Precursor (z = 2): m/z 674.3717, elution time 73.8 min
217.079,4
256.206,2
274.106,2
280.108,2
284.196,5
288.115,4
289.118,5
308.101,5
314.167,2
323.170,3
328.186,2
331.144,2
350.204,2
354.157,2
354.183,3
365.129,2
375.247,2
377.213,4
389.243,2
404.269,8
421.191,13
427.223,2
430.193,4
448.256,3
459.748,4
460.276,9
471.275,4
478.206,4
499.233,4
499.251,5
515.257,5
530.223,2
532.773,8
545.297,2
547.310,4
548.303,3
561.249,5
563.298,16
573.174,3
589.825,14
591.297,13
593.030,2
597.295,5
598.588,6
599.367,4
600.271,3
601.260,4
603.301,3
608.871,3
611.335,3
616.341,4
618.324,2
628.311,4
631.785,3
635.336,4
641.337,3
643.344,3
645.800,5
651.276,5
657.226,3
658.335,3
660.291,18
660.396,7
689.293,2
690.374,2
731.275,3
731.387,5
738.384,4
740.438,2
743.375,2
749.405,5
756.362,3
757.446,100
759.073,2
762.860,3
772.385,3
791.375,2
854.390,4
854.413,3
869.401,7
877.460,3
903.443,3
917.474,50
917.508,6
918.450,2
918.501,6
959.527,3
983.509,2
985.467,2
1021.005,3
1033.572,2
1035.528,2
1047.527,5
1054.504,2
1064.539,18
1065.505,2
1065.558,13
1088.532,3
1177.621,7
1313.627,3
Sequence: GIIFC[Carbamidomethyl]PISEAIK (confidence 0.99)
Modifications: carbamidomethylation on C5 | Explained intensity: 46% | Neutral mass: 1346.729 Da | Order not shown by the fragments: G1-I2, E9-A10, I11-K12
Explained peaks: y4 (460.276); y5 (547.310); y6 (660.396); y7 (757.446); y8 (917.474); y9 (1064.539); y9(2+) (532.773); y10 (1177.621); b3 (284.196); b5 (591.297); b10 (1088.532); y9-17 (1047.527); a3 (256.206); a5 (563.298); int(EAI) (314.167); int(IFC[Carbamidomethyl]) (421.191); int(PISEAI) (611.335)

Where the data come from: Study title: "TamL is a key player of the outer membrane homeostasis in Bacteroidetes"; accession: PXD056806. Species: Flavobacterium johnsoniae. Sample details: medium: CYE medium. Protease: trypsin. The mass spectrometer used for acquisition was timsTOF Pro.